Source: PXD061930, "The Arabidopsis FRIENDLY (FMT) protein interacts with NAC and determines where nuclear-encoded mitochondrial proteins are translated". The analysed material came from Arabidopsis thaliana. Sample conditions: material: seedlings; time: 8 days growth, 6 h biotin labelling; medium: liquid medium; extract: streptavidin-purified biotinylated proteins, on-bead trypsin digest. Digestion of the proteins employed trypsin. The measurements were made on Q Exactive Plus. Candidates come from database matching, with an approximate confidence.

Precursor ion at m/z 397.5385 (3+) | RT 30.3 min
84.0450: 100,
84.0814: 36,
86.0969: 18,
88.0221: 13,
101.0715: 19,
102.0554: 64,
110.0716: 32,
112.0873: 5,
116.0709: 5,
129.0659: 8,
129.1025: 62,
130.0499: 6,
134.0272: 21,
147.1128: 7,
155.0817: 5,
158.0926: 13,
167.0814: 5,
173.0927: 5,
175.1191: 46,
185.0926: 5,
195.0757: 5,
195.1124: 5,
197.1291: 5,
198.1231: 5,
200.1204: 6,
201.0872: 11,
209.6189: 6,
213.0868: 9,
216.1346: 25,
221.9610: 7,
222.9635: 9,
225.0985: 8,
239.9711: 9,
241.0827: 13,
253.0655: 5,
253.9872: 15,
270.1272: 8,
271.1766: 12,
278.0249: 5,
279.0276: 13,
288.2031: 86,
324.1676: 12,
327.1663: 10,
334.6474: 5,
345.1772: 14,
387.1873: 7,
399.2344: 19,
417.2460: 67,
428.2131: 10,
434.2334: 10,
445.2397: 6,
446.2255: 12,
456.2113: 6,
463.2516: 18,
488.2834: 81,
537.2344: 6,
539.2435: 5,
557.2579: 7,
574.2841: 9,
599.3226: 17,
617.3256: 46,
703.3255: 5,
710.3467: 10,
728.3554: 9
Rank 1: SKETQEAELR
Conf.: 98%
PTMs: none | Formula: C48H83N15O20 | Theoretical neutral mass: 1189.5939 Da | Explained intensity: 65% | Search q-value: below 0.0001 | Measured neutral mass: 1189.594 Da | Residues the ladder does not order: S1-K2
Fragment ions: {"175.12": "y1", "288.20": "y2", "417.25": "y3", "488.28": "y4", "617.33": "y5", "216.13": "b2", "345.18": "b3", "173.09": "b3++", "446.23": "b4", "574.28": "b5", "703.33": "b6", "158.09": "y1-NH3", "271.18": "y2-NH3", "399.23": "y3-H2O", "200.12": "y3-H2O++", "728.36": "y6-NH3", "198.12": "b2-H2O", "327.17": "b3-H2O", "428.21": "b4-H2O", "557.26": "b5-NH3", "201.09": "int(EA)", "84.05": "E-H2O immonium", "84.08": "K-NH3 immonium", "86.10": "L/I immonium", "101.07": "Q immonium", "102.06": "E immonium", "112.09": "R-NH3 immonium"}